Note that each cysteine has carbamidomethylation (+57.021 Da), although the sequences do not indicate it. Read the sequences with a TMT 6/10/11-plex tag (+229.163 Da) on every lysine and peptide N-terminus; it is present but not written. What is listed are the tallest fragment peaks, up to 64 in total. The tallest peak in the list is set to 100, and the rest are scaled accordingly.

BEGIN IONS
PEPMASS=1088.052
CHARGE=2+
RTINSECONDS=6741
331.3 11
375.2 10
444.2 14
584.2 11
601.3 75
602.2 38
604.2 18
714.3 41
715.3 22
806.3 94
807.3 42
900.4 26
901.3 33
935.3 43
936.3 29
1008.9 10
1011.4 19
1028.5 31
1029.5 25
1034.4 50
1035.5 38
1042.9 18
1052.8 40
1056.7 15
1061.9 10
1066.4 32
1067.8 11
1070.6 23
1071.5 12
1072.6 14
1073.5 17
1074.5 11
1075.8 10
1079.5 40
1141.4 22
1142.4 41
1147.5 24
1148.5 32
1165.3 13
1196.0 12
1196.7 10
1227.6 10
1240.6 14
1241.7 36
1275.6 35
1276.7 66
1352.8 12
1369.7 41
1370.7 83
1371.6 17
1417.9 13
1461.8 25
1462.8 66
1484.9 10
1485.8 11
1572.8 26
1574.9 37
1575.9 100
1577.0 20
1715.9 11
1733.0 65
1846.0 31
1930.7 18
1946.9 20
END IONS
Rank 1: TICSDEVLQWLPEEAR (prob. 99%)
Mods: only the fixed ones; Calculated mass: 2174.0881 Da; Bond coverage: 11 of 15; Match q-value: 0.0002; Protein's organism: Mus musculus; Measured neutral mass: 2174.089 Da; Order not fixed by the main ion series: S4-D5, P12-E13, E14-R16
What each peak is:
331.3,b1
375.2,y3
444.2,b2
584.2,y5-NH3
601.3,y5
602.2,y5 isotope
604.2,b3
714.3,y6
715.3,y6 isotope
806.3,b5
807.3,b5 isotope
900.4,y7
935.3,b6
936.3,b6 isotope
1011.4,y8-NH3
1028.5,y8
1029.5,y8 isotope
1034.4,b7
1035.5,b7 isotope
1141.4,y9
1147.5,b8
1240.6,y10
1275.6,b9
1369.7,y11
1461.8,b10
1574.9,b11

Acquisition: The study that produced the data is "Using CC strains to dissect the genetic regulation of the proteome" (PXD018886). Origin (species): Mus musculus. Recorded for this sample: material: liver; strain: Collaborative Cross inbred strains (mixed); mixed: 10 Collaborative Cross mice of both sexes plus pooled reference channel. Enzymatic digestion was performed using trypsin. Acquired on Orbitrap Fusion Lumos with CID. Fragment tolerance: 0.5 m/z.